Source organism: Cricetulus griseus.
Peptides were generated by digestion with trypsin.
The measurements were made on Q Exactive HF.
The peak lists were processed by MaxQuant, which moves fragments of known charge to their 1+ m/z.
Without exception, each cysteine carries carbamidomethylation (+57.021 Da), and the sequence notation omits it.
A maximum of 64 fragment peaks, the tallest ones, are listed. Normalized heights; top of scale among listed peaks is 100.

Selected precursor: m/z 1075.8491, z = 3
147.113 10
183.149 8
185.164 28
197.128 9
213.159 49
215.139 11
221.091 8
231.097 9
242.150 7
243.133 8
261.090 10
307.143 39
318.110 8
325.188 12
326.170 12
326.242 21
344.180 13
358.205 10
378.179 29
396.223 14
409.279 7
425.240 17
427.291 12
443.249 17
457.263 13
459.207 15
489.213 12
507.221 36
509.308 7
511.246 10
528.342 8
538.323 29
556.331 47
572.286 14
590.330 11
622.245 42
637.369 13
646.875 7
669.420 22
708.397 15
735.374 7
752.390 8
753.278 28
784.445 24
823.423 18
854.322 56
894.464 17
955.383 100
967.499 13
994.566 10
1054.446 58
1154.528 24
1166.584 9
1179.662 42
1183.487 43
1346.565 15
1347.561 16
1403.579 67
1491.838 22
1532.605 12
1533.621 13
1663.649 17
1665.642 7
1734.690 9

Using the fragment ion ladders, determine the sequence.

The precursor has m/z 1075.8491 and charge 3+, which gives a neutral mass of 3224.525 Da.

y ladder, starting at 19.018 for water plus a proton, read from the C-terminus:
y1 147.113: +128.095 = K
y2 307.143: +160.030 = C(+57.02)
y3 378.179: +71.036 = A
y4 507.221: +129.042 = E
y5 622.245: +115.024 = D
y6 753.278: +131.033 = M
y7 854.322: +101.044 = T
y8 955.383: +101.061 = T
y9 1054.446: +99.063 = V
y10 1183.487: +129.041 = E
y11 1346.565: +163.078 = Y
y12 1403.579: +57.014 = G
y13 1532.605: +129.026 = E
y14 1663.649: +131.044 = M
y15 1734.690: +71.041 = A
Remaining mass between the last y ion and MH+: 1490.84 = a gap (residues unknown)

The b series goes from the N-terminus, and its starting value is a proton (1.007):
b2 213.159: +212.152 = possibly L/I + V (order not shown)
b3 326.242: +113.083 = L/I
b4 427.291: +101.049 = T
b5 556.331: +129.040 = E
b6 669.420: +113.089 = L/I
b7 784.445: +115.025 = D
b9 994.566: +210.121 = possibly L/I + P (order not shown)
b11 1179.662: +185.096 = possibly A + N, or G + Q (order not shown)
b? 1491.838: +312.176 = a gap (residues unknown)

So far the sequence reads [gap 212.152]LTELD[gap 210.121][gap 185.096][gap 312.176]AMEGYEVTTMDEACK, with masses in place of the unread parts. Each L may be isoleucine.

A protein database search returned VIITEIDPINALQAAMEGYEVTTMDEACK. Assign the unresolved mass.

212.152: VI, 212.152 by calculation
210.121: PI, 210.137 by calculation
185.096: NA, 185.080 by calculation
312.176: LQA, 312.180 by calculation
Whole peptide: calculated 3224.529 Da, measured 3224.525.

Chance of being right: 99%
Labelled peaks: 147.11 (y1) | 185.16 (a2) | 197.13 (internal IT-H2O) | 213.16 (b2) | 215.14 (internal IT) | 221.09 (internal GY) | 231.10 (internal TE) | 242.15 (internal LQ) | 243.13 (internal EI) | 261.09 (internal ME) | 307.14 (y2) | 318.11 (internal MEG) | 325.19 (internal PIN) | 326.17 (internal IDP) | 326.24 (b3) | 344.18 (internal ITE) | 378.18 (y3) | 396.22 (internal PINA) | 409.28 (b4-H2O) | 427.29 (b4) | 457.26 (internal IITE) | 459.21 (internal TEID) | 489.21 (y4-H2O) | 507.22 (y4) | 509.31 (internal PINAL) | 538.32 (b5-H2O) | 556.33 (b5) | 622.25 (y5) | 637.37 (internal PINALQ) | 669.42 (b6) | 753.28 (y6) | 784.45 (b7) | 854.32 (y7) | 955.38 (y8) | 994.57 (b9) | 1054.45 (y9) | 1179.66 (b11) | 1183.49 (y10) | 1346.57 (y11) | 1347.56 (y11 iso1) | 1403.58 (y12) | 1491.84 (b14) | 1532.61 (y13) | 1533.62 (y13 iso1) | 1663.65 (y14) | 1734.69 (y15)